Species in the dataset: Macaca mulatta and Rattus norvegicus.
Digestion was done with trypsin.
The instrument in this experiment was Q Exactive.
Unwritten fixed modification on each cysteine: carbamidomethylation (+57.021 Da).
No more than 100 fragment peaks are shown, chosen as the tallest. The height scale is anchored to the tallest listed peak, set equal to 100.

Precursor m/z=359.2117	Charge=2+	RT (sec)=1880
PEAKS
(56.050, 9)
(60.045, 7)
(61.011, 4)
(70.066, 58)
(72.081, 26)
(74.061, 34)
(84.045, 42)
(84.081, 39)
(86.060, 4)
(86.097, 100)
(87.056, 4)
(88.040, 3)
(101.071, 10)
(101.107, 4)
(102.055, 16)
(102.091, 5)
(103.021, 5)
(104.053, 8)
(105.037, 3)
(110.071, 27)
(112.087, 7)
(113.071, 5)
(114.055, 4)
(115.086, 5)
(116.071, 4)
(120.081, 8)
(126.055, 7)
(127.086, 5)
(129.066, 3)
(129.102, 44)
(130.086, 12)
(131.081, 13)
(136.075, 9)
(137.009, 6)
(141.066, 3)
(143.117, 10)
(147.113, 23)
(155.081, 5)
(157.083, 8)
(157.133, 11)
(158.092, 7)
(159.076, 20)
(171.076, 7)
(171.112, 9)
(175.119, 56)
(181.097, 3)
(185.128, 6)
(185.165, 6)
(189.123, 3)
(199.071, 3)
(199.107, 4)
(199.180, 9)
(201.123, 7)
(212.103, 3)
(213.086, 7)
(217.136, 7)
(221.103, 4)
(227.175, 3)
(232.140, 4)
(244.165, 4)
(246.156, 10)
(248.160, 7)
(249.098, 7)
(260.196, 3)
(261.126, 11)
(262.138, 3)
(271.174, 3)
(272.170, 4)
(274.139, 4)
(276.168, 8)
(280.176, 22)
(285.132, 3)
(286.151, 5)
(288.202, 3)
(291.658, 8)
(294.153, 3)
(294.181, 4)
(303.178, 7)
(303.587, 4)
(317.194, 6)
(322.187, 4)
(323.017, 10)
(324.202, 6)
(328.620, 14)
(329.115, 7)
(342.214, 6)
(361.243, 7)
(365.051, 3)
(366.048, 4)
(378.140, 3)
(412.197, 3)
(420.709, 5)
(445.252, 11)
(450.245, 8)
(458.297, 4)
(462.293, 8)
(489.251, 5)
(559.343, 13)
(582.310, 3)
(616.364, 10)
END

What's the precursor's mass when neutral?
Subtract 1.00728 from the m/z and multiply the result by 2: 716.409 Da.

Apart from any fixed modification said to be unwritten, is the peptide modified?
None.

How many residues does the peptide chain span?
Number of residues: 7.

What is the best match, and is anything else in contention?
TGPTLTK (secure)

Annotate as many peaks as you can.
147.113 (y1), 248.160 (y2), 361.243 (y3), 462.293 (y4), 559.343 (y5), 280.176 (y5^2+), 616.364 (y6), 159.076 (b2), 129.102 (y1-H2O), 130.086 (y1-NH3), 141.066 (b2-H2O), 74.061 (a1), 131.081 (a2), 70.066 (imm P), 84.081 (imm K-NH3), 86.097 (imm L/I), 101.107 (imm K)

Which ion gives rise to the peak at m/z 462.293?
The peak at m/z 462.293 is y4: the last 4 residues (TLTK), charge 1+.

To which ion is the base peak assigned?
Assignment for m/z 86.097: imm L/I, i.e. the immonium ion of leucine or isoleucine.

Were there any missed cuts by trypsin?
Missed cleavages: none.

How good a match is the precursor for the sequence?
The error is +2.8 ppm relative to the theoretical m/z of 359.2107.